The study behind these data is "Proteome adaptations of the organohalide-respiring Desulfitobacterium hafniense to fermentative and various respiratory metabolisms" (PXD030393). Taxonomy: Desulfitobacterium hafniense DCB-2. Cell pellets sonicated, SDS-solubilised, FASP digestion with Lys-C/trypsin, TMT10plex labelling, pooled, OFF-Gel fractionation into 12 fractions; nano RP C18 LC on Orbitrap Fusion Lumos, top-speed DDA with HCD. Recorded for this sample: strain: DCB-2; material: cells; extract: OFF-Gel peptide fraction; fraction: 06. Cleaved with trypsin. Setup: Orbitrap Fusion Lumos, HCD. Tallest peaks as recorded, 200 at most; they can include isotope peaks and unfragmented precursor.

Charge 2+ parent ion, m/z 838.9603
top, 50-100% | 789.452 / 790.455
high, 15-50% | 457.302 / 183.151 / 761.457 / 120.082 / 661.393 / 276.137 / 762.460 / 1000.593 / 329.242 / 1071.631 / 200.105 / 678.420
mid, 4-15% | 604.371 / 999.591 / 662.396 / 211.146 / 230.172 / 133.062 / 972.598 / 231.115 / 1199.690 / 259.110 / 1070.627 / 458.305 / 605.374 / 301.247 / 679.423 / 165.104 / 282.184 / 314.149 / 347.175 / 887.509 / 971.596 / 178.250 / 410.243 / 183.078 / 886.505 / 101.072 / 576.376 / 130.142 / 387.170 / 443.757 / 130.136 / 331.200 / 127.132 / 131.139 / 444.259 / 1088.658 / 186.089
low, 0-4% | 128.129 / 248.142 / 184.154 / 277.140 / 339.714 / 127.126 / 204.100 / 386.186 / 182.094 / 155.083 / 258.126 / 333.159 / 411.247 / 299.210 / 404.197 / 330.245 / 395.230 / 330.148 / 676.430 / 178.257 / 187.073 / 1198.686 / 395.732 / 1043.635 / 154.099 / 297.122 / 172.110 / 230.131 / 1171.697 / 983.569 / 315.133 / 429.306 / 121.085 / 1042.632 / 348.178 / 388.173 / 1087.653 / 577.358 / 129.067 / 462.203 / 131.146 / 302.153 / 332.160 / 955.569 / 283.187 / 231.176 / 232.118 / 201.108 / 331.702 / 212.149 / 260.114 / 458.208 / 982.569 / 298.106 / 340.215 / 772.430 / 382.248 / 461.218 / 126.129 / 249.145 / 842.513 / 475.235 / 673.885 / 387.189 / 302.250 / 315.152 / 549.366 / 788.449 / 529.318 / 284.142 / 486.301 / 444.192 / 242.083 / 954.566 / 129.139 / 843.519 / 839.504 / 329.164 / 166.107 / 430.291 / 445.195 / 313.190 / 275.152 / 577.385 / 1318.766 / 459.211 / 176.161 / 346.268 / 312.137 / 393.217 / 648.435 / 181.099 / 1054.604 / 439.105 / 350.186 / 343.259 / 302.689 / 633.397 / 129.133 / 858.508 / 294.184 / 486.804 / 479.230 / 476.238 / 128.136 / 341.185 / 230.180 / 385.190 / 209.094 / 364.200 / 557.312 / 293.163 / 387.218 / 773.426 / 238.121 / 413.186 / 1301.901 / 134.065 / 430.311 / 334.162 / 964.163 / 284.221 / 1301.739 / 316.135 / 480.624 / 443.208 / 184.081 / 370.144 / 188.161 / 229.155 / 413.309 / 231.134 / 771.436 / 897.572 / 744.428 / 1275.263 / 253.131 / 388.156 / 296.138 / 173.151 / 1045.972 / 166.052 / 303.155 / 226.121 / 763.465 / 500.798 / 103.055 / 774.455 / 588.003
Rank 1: [TMT6plex]-VQFGQPIAQFQAN
Confidence: 99%
Close rivals: -
Monoisotopic mass: 1675.8885 Da | Precursor error: +10.5 ppm | Bonds covered: 12 of 12 | Observed mass: 1675.906 Da | Termini: one end was not made by the enzyme
Ions assigned:
imm. Q 101.072
imm. F 120.082
imm. F 13C 121.085
reporter ion 126.129
reporter ion 127.126
reporter ion 127.132
reporter ion 128.129
reporter ion 128.136
reporter ion 129.133
reporter ion 129.139
reporter ion 130.136
reporter ion 130.142
reporter ion 131.139
reporter ion 131.146
y1 133.062
y1 13C 134.065
AQ-CO internal 172.110
PI-CO internal 183.151
PI-CO internal 13C 184.154
y2-H2O 186.089
y2-NH3 187.073
AQ internal 200.105
AQ internal 13C 201.108
y2 204.100
PI internal 211.146
PI internal 13C 212.149
QP internal 226.121
cleaved tag 230.172
QF-CO internal 248.142
QF-CO internal 13C 249.145
QF internal 276.137
QF internal 13C 277.140
PIA internal 282.184
PIA internal 13C 283.187
a1 301.247
a1 13C 302.250
IAQ internal 313.190
y3-H2O 314.149
y3-NH3 315.133
y3-H2O 13C 315.152
y3-NH3 13C 316.135
b1 329.242
b1 13C 330.245
y3 332.160
QFG internal 333.159
QFG internal 13C 334.162
AQF internal 347.175
AQF internal 13C 348.178
QFQ internal 404.197
QPIA internal 410.243
QPIA internal 13C 411.247
a2 429.306
a2 13C 430.311
b2 457.302
b2 13C 458.305
y4-H2O 461.218
y4-NH3 462.203
AQFQ internal 475.235
AQFQ internal 13C 476.238
y4 479.230
PIAQF internal 557.312
a3 576.376
a3 13C 577.385
b3 604.371
b3 13C 605.374
a4 633.397
b4 661.393
b4 13C 662.396
a5 761.457
a5 13C 762.460
a5 13C2 763.465
b5-H2O 771.436
b5-NH3 772.430
b5 789.452
b5 13C 790.455
a6 858.508
b6 886.505
a7 971.596
b7-NH3 982.569
b7 999.591
a8 1042.632
a8 13C 1043.635
b8 1070.627
b9 1198.686